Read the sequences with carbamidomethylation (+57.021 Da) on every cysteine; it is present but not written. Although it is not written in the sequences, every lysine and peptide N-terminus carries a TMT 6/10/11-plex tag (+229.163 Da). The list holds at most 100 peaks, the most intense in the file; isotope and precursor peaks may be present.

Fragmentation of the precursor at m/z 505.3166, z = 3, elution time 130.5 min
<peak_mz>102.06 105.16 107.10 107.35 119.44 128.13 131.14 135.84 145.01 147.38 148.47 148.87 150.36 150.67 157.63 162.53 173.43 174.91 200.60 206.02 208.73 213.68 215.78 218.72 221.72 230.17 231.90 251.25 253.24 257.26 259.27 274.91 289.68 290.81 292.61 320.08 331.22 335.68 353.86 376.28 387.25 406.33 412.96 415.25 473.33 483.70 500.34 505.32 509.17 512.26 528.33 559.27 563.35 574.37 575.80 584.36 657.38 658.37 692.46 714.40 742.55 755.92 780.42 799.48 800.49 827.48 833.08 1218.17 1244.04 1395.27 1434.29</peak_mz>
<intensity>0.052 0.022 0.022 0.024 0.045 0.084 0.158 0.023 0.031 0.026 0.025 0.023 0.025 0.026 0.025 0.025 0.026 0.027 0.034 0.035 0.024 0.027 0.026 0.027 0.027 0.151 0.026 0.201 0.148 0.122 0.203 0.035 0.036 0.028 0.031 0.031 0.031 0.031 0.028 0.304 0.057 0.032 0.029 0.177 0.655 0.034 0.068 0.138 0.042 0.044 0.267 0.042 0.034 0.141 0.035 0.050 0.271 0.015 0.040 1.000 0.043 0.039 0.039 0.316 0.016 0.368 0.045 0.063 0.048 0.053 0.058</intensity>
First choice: GQLEGLITPK
Reliability: 99%
Explained intensity: 64%; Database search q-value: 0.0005; Protein: Dynein light intermediate chain, axonemal (MGAL_10B056931, A0A8B6HSL7); Protein positions: 247-256; Species: Mytilus galloprovincialis; Observed mass: 1512.928 Da
Identified fragments:
714.40: b5
473.33: y2
827.48: b6
799.48: a6
376.28: y1
657.38: b4
528.33: b3
415.25: b2
131.14: reporter ion
230.17: tag ion
574.37: y3
505.32: precursor+++
128.13: reporter ion
500.34: a3
387.25: a2
102.06: immonium E
800.49: a6 iso1

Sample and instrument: The specimen is from Mytilus galloprovincialis. Recorded for this sample: run type: fraction series; material: gills; mixed conditions: control, solvent control (acetone) and TDCPP 10 µg/L at 7 and 28 days; extract: high pH reversed-phase peptide fraction; fraction: fraction 6. Cleavage enzyme: trypsin. Run on LTQ Orbitrap Elite.